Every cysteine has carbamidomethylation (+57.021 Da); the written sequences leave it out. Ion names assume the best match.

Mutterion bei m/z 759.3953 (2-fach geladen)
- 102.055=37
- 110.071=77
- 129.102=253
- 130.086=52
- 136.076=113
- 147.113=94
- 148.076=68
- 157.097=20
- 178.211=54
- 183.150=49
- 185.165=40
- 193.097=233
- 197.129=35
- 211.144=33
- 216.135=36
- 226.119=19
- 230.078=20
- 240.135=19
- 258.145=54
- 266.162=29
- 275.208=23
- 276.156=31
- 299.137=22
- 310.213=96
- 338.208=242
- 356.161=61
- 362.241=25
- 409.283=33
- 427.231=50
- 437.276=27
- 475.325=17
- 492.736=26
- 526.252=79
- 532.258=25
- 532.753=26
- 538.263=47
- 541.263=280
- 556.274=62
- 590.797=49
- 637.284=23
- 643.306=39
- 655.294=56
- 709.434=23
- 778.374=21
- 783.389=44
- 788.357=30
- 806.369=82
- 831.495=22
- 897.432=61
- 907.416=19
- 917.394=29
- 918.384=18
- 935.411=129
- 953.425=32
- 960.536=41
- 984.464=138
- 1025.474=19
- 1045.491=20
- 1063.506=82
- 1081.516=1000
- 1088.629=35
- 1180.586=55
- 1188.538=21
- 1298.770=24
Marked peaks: {"y(1) +K": 147.113, "y(2) +E": 276.156, "y(4) +SY": 526.252, "y(5) +E": 655.294, "y(6) +K": 783.389, "y(7) +N": 897.432, "y(8) +S": 984.464, "y(8) 2+": 492.736, "y(9) +P": 1081.516, "y(9) 2+": 541.263, "y(10) +V": 1180.586, "y(10) 2+": 590.797, "b(3) +[Glu->pyro-Glu]-EII": 338.208, "b(4) +V": 437.276, "y(1)-H2O": 129.102, "y(1)-NH3": 130.086, "y(2)-H2O": 258.145, "y(5)-H2O": 637.284, "y(9)-H2O": 1063.506, "y(9)-H2O 2+": 532.258, "y(9)-NH3 2+": 532.753, "a(2)": 197.129, "a(3)": 310.213, "a(4)": 409.283, "PSN internal": 299.137, "PSNK internal": 427.231, "PSNKE internal": 556.274, "PSNKES internal": 643.306, "imm. E": 102.055, "imm. Y": 136.076}
Matches:
  [Glu->pyro-Glu]-EIIVPSNKESYEK, 99%
Calculated monoisotopic mass: 1516.7773 Da; Mass error: -0.8 ppm; Matched intensity: 69%; Backbone bonds with an ion: 9 of 12; Precursor neutral mass: 1516.776 Da

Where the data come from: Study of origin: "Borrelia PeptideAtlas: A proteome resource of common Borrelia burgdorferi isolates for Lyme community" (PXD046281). This one is from Borreliella burgdorferi. Conditions of this sample: run type: fraction series; strain: B31-5A4; extract: total proteome, high pH reversed-phase fractionation; fraction: fraction 9.